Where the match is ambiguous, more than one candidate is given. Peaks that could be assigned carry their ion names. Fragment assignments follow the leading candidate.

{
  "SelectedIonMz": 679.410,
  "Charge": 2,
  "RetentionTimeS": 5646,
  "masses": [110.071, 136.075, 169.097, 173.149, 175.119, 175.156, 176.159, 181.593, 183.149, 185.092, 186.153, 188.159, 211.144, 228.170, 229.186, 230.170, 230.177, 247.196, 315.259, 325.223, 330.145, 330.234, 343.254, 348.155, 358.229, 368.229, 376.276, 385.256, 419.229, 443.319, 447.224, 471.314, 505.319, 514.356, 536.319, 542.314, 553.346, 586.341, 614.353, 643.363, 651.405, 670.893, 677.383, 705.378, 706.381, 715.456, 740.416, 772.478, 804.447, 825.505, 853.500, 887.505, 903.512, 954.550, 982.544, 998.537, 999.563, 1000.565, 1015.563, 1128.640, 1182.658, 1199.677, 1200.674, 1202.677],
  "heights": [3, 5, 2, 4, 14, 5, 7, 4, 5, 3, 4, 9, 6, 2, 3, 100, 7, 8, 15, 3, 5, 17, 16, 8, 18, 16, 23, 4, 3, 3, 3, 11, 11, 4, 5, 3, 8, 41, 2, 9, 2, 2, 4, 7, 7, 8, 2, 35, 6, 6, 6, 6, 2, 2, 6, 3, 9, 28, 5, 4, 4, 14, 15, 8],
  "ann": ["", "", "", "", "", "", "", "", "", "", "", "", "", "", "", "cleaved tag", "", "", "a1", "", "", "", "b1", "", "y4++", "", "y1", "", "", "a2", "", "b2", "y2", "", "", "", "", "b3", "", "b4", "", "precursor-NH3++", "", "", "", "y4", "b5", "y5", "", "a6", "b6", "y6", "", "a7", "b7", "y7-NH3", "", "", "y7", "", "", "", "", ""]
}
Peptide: (tmt)-LQDGPLEK(tmt)
Confidence: 99%
Other contenders: n/a
Calculated monoisotopic mass: 1356.8019 Da; Explained intensity: 54%; Bond coverage: 7 of 7; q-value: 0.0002; Observed mass: 1356.805 Da; Residues the ladder does not order: none
Further peaks fit a co-eluting peptide: (tmt)-QPSYVPAPLR, 2+, precursor 678.90. Ions: 175.12 (y1), 385.26 (y3), 542.31 (b3), 553.35 (y5), 705.38 (b4), 804.45 (b5), 999.56 (y9)

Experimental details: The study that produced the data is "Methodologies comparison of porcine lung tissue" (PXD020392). The material is from Sus scrofa domesticus. Recorded for this sample: material: lung tissue; tmt mix: control and hydrogen sulfide inhalation lung samples; fraction: fraction 4. Proteins were subjected to digestion with trypsin. Recorded with HCD fragmentation (instrument: Orbitrap Fusion Lumos).